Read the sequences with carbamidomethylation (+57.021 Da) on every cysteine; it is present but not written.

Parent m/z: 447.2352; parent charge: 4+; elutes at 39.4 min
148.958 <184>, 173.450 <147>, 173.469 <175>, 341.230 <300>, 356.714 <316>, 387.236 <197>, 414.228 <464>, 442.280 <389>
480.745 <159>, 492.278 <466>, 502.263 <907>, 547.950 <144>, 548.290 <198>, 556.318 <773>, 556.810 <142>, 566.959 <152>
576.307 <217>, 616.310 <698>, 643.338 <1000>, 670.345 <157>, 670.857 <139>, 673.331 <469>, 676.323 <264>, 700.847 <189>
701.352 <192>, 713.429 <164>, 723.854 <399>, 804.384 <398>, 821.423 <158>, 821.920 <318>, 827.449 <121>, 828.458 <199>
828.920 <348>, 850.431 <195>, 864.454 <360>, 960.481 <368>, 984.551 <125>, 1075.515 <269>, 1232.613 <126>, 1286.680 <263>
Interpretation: AGQLDSSQRDRNTLPK (prob. 0.99)
PTMs: none
Molecular formula: C72H124N26O27
Theoretical neutral mass: 1784.9129 Da
Share of listed intensity explained: 81%
Protein: Neuron navigator 1 (Nav1, Q8CH77)
Species: Mus musculus
Neutral mass: 1784.912 Da
Order taken from the database: Q3-L4, L14-P15
Annotated peaks: z3 341.23, z6++ 356.71, c4 387.24, z7++ 414.23, z4 442.28, c9++ 480.75, z8++ 492.28, c5 502.26, z14+++ 547.95, z5 556.32, z15+++ 566.96, c11++ 616.31, z11++ 643.34, c12++ 673.33, c7 676.32, z12++ 700.85, z12++ isotope 701.35, z6+H 713.43, c13++ 723.85, c8 804.38, z14++ 821.42, z7 827.45, z7+H 828.46, c15++ 828.92, c9 960.48, z8+H 984.55, c10 1075.52, z11+H 1286.68

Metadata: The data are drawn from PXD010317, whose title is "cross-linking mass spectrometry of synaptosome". Sample from Mus musculus. Conditions of this sample: run type: fraction series; strain: C57BL/6; material: hippocampus; extract: synaptosome fraction; treatment: DSSO cross-linking; fraction: SCX fraction 19. Peptides were generated by digestion with trypsin. Spectra were acquired by ETD fragmentation; the instrument was LTQ Orbitrap Elite.